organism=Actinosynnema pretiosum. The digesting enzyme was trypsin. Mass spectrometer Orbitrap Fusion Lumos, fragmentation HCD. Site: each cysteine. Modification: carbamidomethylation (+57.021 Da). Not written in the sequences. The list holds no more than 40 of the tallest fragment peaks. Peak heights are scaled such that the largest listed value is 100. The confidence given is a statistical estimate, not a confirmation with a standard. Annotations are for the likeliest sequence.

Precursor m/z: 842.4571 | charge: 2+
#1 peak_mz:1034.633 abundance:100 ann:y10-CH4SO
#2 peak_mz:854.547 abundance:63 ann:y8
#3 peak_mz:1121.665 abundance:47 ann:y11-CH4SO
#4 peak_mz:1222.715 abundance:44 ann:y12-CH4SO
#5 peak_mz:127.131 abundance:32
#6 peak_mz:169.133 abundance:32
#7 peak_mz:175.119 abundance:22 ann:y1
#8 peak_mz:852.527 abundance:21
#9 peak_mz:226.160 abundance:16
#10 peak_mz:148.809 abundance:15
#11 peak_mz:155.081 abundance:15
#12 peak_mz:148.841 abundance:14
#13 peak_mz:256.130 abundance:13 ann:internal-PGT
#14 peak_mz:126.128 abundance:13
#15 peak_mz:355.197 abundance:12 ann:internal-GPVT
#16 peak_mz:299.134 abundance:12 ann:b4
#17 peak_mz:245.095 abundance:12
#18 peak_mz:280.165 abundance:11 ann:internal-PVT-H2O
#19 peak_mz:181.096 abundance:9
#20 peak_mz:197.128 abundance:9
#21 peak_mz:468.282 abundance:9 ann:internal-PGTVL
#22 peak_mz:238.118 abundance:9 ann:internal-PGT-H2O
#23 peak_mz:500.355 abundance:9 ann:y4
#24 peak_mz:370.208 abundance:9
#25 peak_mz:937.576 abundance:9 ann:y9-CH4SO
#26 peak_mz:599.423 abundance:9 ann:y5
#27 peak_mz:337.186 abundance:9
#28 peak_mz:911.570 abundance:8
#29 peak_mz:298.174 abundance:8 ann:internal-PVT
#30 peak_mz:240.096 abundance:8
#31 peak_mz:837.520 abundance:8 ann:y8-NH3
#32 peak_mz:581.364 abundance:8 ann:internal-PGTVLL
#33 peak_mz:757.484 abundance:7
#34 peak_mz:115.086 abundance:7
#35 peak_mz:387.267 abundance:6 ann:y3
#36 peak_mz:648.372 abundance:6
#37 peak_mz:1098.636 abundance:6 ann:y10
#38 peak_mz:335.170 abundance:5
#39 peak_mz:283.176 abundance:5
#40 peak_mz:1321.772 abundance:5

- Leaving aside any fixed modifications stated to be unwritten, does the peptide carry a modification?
  Yes, the peptide is modified: oxidation on M9.

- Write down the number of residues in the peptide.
  Its length is 17 residues.

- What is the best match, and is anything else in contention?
  SGGPVTSPM(+15.99)PGTVLLVR
Match confidence: very strong, 98%

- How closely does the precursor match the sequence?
  The computed m/z is 842.4585; the error is therefore -1.7 ppm.